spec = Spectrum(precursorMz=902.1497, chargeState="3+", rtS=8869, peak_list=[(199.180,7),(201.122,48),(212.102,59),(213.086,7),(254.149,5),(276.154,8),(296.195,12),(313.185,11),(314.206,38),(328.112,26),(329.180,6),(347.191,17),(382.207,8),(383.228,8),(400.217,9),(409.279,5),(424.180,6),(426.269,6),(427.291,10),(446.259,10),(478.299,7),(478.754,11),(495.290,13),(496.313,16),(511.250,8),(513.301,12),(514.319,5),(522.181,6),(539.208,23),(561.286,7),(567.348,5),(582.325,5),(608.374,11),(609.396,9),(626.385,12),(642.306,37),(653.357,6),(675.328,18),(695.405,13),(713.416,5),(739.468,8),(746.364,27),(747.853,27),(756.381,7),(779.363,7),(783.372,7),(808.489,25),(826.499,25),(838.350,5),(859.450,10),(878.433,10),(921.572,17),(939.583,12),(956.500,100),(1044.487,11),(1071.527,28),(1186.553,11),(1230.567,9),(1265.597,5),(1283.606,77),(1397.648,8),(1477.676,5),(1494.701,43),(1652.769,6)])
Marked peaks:
mz,ion
201.122,b2
212.102,int. PN
213.086,int. PD
276.154,y2
296.195,b3-H2O
313.185,int. IQA
314.206,b3
328.112,int. PDD
329.180,y3-H2O
347.191,y3
400.217,int. SIQA
409.279,b4-H2O
424.180,int. PNPD
426.269,int. IQAL
427.291,b4
446.259,y4
478.754,y9^2
496.313,b5-H2O
511.250,int. PLAND
514.319,b5
539.208,int. PNPDD
561.286,y5
609.396,b6-H2O
642.306,y12^2
675.328,y6
746.364,y7
747.853,y14^2
783.372,y15^2
808.489,b8-H2O
826.499,b8
859.450,y8
921.572,b9-H2O
939.583,b9
956.500,y9
1071.527,y10
1186.553,y11
1265.597,y12-H2O
1283.606,y12
1397.648,y13
1477.676,y14-NH3
1494.701,y14
1652.769,y16
Leading candidate: TVLLSIQALLSAPNPDDPLANDVAEK
Estimated probability: 0.99
Molecular formula: C119H198N30O41
Precursor error: -2.1 ppm
Share of listed intensity explained: 82%
Cleavages seen: 21 of 25
Protein match: Ubiquitin conjugating enzyme E2 N like (gene/pseudogene) (UBE2N, A0A671XPW5)
Position in protein: 103-128
Species: Sparus aurata
Neutral mass: 2703.427 Da
Residues whose order the peaks leave open: T1-V2, I6-A8, E25-K26

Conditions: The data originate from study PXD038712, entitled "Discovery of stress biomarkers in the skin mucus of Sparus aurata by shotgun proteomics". The biological source of the sample is Sparus aurata. Experimental condition: material: skin mucus; treatment: hypoxia. The proteins had been digested by trypsin. MS/MS acquired on Q Exactive.